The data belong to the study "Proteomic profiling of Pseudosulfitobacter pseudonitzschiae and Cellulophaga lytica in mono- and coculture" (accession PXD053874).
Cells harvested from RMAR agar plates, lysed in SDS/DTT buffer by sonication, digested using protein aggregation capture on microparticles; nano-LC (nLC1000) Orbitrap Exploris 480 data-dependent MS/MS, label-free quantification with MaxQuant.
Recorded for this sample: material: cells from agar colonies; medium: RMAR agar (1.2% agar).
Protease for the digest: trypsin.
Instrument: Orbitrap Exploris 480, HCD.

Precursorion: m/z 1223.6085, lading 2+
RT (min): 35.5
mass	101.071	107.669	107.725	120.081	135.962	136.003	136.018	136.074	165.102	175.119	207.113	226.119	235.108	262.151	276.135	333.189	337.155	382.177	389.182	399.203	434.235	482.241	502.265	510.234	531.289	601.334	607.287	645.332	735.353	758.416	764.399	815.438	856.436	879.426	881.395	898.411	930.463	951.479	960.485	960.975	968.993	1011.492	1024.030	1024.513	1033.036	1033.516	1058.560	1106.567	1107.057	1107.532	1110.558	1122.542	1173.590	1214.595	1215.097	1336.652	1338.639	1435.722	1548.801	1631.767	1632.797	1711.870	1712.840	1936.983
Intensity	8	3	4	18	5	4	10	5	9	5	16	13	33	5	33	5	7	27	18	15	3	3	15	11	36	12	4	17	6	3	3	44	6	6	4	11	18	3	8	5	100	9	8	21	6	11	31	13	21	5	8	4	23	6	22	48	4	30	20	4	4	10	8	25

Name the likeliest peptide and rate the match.
SFFQPQYLVYDKDGLNPTASR
ID confidence: 99%

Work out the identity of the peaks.
imm. Q = 101.071 | imm. F = 120.081 | imm. Y = 136.074 | y1 = 175.119 | a2 = 207.113 | int(QP) = 226.119 | b2 = 235.108 | y2 = 262.151 | int(FQ) = 276.135 | y3 = 333.189 | b3 = 382.177 | int(PQY) = 389.182 | y4 = 434.235 | a4 = 482.241 | int(PQYL) = 502.265 | b4 = 510.234 | y5 = 531.289 | int(PQYLV) = 601.334 | b5 = 607.287 | y6 = 645.332 | b6 = 735.353 | y7 = 758.416 | int(PQYLVY) = 764.399 | y8 = 815.438 | y15++ = 856.436 | b7 = 898.411 | y9 = 930.463 | y17-NH3++ = 960.485 | y17++ = 968.993 | b8 = 1011.492 | y18-NH3++ = 1024.513 | y10 = 1058.560 | y19++ = 1106.567 | b9 = 1110.558 | y11 = 1173.590 | prec-H2O++ = 1214.595 | prec-NH3++ = 1215.097 | y12 = 1336.652 | y13 = 1435.722 | y14 = 1548.801 | b13 = 1631.767 | y15 = 1711.870 | y17 = 1936.983

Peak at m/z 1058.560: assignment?
m/z 1058.560 = y10; the last 10 residues (KDGLNPTASR), charge 1+.

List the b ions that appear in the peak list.
b2, b3, b4, b5, b6, b7, b8, b9 and b13.